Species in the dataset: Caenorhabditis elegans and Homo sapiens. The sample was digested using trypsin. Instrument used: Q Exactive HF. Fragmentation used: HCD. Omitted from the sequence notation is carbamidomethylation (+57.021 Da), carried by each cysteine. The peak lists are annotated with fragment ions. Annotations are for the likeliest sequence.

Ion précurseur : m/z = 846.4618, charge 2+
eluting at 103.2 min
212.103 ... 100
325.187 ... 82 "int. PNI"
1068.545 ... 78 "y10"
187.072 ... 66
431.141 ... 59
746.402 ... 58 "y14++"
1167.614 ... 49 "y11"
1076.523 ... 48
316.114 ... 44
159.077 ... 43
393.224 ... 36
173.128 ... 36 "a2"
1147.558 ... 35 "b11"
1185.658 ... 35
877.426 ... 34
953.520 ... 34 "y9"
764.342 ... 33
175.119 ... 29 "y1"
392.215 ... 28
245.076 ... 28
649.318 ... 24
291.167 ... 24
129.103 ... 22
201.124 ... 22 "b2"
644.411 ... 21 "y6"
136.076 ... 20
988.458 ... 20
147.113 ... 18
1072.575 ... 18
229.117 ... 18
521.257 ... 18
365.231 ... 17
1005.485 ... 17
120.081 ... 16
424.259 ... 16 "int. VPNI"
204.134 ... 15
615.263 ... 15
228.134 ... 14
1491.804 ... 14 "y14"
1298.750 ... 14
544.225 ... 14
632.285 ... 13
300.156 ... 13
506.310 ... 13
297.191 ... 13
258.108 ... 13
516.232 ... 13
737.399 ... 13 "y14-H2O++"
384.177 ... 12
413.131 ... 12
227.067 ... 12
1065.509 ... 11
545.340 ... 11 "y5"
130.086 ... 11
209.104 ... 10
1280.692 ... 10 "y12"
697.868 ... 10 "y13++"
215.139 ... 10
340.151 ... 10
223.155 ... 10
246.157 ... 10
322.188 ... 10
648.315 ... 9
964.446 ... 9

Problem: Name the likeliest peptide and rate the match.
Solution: TVPNIVN(deam)GHDVGVLTR (confidence 99%)